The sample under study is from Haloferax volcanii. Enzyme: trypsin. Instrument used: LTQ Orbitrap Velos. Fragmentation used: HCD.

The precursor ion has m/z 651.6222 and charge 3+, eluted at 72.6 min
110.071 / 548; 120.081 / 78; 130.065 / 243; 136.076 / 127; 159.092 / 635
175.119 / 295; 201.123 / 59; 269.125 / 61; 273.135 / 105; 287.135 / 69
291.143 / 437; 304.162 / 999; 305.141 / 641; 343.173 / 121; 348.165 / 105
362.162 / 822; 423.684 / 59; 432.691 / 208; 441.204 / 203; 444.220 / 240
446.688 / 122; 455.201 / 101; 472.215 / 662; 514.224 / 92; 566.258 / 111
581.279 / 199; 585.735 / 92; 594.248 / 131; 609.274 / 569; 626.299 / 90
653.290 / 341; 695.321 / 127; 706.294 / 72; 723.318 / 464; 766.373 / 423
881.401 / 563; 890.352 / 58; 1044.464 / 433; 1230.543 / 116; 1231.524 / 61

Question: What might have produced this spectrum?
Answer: RGEEHNWYDLSFDER
Reliability: confident

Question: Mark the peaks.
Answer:
y2 304.162
b6(2+) 362.162
b4 472.215
b5(2+) 305.141
imm W 159.092
b5 609.274
y7 881.401
imm H 110.071
b6 723.318
y8 1044.464
y6 766.373
y5 653.290
y1 175.119
a4 444.220
y7-17(2+) 432.691
y7(2+) 441.204
a5 581.279
b9(2+) 594.248
a6 695.321
imm Y 136.076
b7-17(2+) 446.688
b3 343.173
y9 1230.543
y4 566.258
b7(2+) 455.201
b9-17(2+) 585.735
y8-17(2+) 514.224
imm F 120.081
b6-17 706.294
y2-17 287.135
int(LS) 201.123

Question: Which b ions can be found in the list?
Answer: b3, b4, b5, b6, b7 and b9.

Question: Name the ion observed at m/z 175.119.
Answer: m/z 175.119 is identified as y1, representing the last residue (R), charge 1+.